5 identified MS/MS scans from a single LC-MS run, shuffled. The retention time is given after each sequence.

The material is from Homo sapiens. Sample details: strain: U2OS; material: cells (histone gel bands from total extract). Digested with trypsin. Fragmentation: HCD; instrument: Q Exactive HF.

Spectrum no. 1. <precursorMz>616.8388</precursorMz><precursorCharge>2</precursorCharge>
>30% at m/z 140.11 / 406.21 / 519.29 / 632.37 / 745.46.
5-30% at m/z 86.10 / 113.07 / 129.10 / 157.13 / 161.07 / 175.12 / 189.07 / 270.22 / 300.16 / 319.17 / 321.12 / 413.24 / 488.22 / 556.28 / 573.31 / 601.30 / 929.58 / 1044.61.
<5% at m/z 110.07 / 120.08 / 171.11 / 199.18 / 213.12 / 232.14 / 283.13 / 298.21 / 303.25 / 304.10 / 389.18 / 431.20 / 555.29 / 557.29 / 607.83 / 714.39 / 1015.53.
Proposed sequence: GMDK[+56.0262]ILLSSGR (90%)
Fragment assignments:
632.37	y6
745.46	y7
519.29	y5
406.21	y4
300.16	internal DK[+56.0262]
488.22	b4
1044.61	y9
86.10	immonium L/I
175.12	y1
161.07	a2
319.17	y3
929.58	y8
413.24	internal DK[+56.0262]I
189.07	b2
601.30	b5
270.22	internal K[+56.0262]I-CO
573.31	a5
298.21	internal K[+56.0262]I
389.18	y4-NH3
304.10	b3
232.14	y2
714.39	b6
431.20	internal MDK[+56.0262]
607.83	prec-H2O++
tR = 53.3 min

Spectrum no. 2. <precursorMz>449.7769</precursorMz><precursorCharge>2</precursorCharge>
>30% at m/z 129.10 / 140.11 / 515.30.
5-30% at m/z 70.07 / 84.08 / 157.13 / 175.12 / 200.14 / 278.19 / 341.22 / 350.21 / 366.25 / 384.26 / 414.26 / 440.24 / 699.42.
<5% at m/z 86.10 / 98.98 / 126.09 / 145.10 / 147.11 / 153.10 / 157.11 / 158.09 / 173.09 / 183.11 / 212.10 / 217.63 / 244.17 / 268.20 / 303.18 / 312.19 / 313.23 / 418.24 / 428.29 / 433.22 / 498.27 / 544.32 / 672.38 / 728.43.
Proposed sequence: AKK[+56.0262]PAATR (90%)
Fragment assignments:
515.30	y5
384.26	b3
699.42	y6
84.08	immonium K-NH3
366.25	b3-H2O
350.21	y6++
200.14	b2
414.26	y7++
175.12	y1
70.07	immonium P
418.24	y4
498.27	y5-NH3
313.23	internal KK[+56.0262]
145.10	internal AT-CO
173.09	internal AT
158.09	y1-NH3
183.11	b2-NH3
157.11	y1-H2O
tR = 26.2 min

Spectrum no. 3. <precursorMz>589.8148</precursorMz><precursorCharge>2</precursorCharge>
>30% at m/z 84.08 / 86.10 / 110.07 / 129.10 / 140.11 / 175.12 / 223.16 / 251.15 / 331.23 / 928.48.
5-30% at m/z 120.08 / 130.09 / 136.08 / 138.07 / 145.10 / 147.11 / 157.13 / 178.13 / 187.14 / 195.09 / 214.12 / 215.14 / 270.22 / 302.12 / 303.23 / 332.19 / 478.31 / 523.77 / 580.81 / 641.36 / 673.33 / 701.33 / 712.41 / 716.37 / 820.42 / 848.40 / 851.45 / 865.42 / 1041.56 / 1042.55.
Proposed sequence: HLTDAYFK[+56.0262]K (90%)
Fragment assignments:
110.07	immonium H
84.08	immonium K-NH3
251.15	b2
223.16	a2
928.48	y7
331.23	y2
129.10	y1-H2O
86.10	immonium L/I
147.11	y1
1041.56	y8
580.81	prec-H2O++
136.08	immonium Y
712.41	y5
478.31	y3
701.33	b6
130.09	y1-NH3
848.40	b7
120.08	immonium F
641.36	y4
215.14	internal LT
673.33	a6
187.14	internal LT-CO
tR = 44.2 min

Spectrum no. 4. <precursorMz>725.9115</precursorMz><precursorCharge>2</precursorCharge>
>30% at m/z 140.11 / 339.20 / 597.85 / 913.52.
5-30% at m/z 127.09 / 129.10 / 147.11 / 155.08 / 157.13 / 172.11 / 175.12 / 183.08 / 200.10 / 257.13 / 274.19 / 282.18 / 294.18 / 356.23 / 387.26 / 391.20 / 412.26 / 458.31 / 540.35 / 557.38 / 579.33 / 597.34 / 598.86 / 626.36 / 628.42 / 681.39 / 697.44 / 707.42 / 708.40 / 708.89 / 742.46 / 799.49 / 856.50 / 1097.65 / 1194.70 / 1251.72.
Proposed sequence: AQGPK[+56.0262]GGGNAVK[+56.0262]VR (90%)
Fragment assignments:
913.52	y9
597.85	y11++
339.20	internal GPK[+56.0262]
626.36	y12++
856.50	y8
1251.72	y12
1097.65	y10
458.31	y3
175.12	y1
200.10	b2
1194.70	y11
799.49	y7
274.19	y2
282.18	internal PK[+56.0262]
628.42	y5
557.38	y4
127.09	internal GP-CO
257.13	b3
172.11	a2
155.08	internal GP
183.08	b2-NH3
742.46	y6
540.35	y4-NH3
tR = 38.4 min

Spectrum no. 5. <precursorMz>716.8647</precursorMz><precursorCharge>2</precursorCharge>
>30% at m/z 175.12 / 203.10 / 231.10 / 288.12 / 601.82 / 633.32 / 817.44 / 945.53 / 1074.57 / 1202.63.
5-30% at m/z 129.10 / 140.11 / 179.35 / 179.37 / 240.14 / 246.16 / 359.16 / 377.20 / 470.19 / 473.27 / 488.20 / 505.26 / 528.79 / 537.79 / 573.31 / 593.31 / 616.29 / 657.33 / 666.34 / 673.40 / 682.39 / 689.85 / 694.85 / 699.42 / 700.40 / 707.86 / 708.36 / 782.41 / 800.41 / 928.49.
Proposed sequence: TEGAEKK[+56.0262]QQMAR (90%)
Fragment assignments:
817.44	y6
601.82	y10++
633.32	y5
945.53	y7
175.12	y1
1202.63	y10
288.12	b3
203.10	a2
1074.57	y8
231.10	b2
708.36	prec-NH3++
707.86	prec-H2O++
505.26	y4
473.27	y7++
666.34	y11++
377.20	y3
359.16	b4
246.16	y2
800.41	b7
537.79	y8++
573.31	y9++
657.33	y11-H2O++
782.41	b7-H2O
528.79	y8-H2O++
616.29	b6
488.20	b5
593.31	y10-NH3++
470.19	b5-H2O
tR = 30.1 min